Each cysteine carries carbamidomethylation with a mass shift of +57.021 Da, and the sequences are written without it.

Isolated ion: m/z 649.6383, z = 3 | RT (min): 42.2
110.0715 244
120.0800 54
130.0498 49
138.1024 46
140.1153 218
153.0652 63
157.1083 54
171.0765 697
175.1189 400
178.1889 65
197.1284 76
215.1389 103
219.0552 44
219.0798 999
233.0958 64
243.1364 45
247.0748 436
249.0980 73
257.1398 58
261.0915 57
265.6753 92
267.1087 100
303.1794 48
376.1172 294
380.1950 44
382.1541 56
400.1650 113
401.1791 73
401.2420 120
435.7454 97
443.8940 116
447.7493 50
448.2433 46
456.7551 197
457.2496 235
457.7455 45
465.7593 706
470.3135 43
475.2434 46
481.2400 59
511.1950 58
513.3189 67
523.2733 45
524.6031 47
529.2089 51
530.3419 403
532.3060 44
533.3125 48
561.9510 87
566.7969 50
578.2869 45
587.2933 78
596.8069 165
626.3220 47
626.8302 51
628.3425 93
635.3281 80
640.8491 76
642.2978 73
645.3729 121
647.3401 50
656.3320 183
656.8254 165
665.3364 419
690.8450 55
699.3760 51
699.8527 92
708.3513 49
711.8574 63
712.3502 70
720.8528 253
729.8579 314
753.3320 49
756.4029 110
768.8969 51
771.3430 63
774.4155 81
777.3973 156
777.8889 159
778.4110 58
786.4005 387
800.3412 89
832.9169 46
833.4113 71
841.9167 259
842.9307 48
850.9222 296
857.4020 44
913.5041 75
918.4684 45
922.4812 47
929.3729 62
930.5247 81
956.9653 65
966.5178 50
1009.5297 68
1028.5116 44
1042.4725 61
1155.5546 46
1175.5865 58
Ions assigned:
175.1189  y1
303.1794  y2
530.3419  y4
265.6753  y4++
645.3729  y5
401.2420  y6++
465.7593  y7++
523.2733  y8++
596.8069  y9++
665.3364  y10++
729.8579  y11++
786.4005  y12++
524.6031  y12+++
850.9222  y13++
247.0748  b2
376.1172  b3
157.1083  y1-H2O
513.3189  y4-NH3
628.3425  y5-NH3
456.7551  y7-H2O++
457.2496  y7-NH3++
1028.5116  y8-NH3
1175.5865  y9-NH3
656.3320  y10-H2O++
656.8254  y10-NH3++
720.8528  y11-H2O++
777.3973  y12-H2O++
777.8889  y12-NH3++
841.9167  y13-H2O++
219.0798  a2
215.1389  int EL-CO
233.0958  int ME-CO
243.1364  int EL
249.0980  int EH-H2O
261.0915  int ME
267.1087  int EH
380.1950  int LEH
400.1650  int HFD
401.1791  int DER
110.0715  immonium H
120.0800  immonium F
Top candidate: DMELEHFDERDK(me2)AQR 0.85
Modifications: dimethylation on K12
Explained intensity: 65%
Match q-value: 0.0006
Organism: Mus musculus
Observed mass: 1945.893 Da
Stretches of unproven order: D1-M2, K12-A13

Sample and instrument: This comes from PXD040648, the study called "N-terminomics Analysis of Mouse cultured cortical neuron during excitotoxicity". Taxonomy: Mus musculus. Conditions of this sample: strain: C57BL/6; material: primary cortical neurons (embryonic, 7 days in vitro); medium: neurobasal medium with B27; extract: N-terminal peptide enrichment (TAILS); fraction: fraction 2. Cleavage enzyme: trypsin. These are HCD spectra acquired on LTQ Orbitrap.